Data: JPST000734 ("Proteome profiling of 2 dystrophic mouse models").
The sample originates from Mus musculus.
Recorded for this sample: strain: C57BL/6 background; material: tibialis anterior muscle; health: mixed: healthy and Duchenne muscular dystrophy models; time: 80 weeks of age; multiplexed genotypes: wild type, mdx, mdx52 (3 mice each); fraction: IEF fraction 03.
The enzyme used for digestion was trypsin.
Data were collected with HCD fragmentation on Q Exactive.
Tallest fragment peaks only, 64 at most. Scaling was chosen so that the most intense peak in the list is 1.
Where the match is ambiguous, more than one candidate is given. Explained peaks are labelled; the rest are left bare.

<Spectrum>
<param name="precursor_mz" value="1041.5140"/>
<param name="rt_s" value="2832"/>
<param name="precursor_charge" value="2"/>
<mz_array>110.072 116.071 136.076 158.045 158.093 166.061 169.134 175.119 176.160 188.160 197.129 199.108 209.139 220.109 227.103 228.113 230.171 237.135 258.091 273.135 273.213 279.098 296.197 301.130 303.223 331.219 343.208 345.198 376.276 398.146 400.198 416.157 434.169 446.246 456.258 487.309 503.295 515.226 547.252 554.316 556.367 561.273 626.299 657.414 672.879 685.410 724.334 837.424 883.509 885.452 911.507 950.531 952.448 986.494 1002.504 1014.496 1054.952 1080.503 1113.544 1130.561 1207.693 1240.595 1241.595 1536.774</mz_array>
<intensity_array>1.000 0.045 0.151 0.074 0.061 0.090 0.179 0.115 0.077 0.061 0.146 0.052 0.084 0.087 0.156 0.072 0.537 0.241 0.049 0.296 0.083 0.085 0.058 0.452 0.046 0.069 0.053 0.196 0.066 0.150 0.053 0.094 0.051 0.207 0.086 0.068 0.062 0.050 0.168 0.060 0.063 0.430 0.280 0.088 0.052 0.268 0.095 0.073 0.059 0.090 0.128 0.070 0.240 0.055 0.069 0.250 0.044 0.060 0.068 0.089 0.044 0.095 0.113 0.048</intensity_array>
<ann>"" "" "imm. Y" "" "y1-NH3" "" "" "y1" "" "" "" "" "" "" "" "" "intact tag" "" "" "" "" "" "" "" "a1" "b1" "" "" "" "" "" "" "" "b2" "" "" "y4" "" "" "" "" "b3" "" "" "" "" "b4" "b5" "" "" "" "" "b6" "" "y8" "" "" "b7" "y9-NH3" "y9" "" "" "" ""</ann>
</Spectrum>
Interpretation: (tmt)-TDDYLDQPC(cam)LETINR [0.85]
Modifications: a TMT 6/10/11-plex tag on the N-terminus and carbamidomethylation on C9
Calculated monoisotopic mass: 2080.9938 Da
Explained intensity: 28%
Bonds covered: 9 of 14
Measured neutral mass: 2081.013 Da
Order taken from the database: P8-E11, T12-N14